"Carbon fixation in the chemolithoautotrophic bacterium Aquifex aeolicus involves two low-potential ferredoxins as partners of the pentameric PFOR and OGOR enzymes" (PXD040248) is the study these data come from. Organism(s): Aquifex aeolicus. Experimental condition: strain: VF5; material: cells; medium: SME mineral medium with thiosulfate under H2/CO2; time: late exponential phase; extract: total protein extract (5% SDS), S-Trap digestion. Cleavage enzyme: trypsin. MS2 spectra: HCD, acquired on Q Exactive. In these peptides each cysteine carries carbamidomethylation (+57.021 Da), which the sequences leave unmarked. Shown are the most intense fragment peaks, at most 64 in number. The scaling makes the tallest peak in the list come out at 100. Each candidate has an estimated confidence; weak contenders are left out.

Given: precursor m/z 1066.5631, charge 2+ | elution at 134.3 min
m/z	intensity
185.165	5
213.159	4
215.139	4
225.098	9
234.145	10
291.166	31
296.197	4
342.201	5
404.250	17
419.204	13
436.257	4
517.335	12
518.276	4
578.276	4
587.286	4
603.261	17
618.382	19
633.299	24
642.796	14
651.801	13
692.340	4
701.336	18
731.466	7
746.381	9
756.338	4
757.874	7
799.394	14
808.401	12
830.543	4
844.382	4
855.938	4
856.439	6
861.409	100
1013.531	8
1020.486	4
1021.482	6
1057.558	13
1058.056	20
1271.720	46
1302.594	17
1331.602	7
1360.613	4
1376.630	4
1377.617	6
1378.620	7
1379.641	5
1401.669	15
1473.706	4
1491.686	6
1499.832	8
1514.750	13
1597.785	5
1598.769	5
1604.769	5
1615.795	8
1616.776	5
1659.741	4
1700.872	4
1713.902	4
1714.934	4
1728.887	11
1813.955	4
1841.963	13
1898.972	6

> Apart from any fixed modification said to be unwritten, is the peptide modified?
No modification to report.

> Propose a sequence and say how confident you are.
RFDVDLDPNTEVITLIGSK (prob. 0.99)

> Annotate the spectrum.
861.409 = b7; 1271.720 = y12; 291.166 = y3; 633.299 = b5; 1058.056 = p-17^2; 618.382 = y6; 701.336 = b12^2; 1302.594 = b11; 404.250 = y4; 1401.669 = b12; 799.394 = b14-18^2; 642.796 = b11-18^2; 419.204 = b3; 1841.963 = b16; 651.801 = b11^2; 1057.558 = p-18^2; 1514.750 = b13; 808.401 = b14^2; 517.335 = y5; 1728.887 = b15; 234.145 = y2; 746.381 = b6; 1499.832 = y14; 1615.795 = b14; 731.466 = y7; 757.874 = b13^2; 1898.972 = b17; 856.439 = b15-18^2 M+1; 1597.785 = b14-18; 185.165 = internal VI-28; 1598.769 = b14-17; 342.201 = internal EVI; 213.159 = internal VI; 215.139 = internal IT; 518.276 = b4; 855.938 = b15-18^2; 578.276 = b10-18^2; 844.382 = b7-17

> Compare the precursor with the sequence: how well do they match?
m/z (calc) = 1066.5653; error = -2.1 ppm.

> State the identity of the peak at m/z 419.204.
Peak at m/z 419.204, assigned b3: the first 3 residues (RFD), charge 1+.

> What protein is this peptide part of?
LL-diaminopimelate aminotransferase (dapL, O66630), residues 85 to 103.

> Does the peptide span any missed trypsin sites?
1 in total, after R1.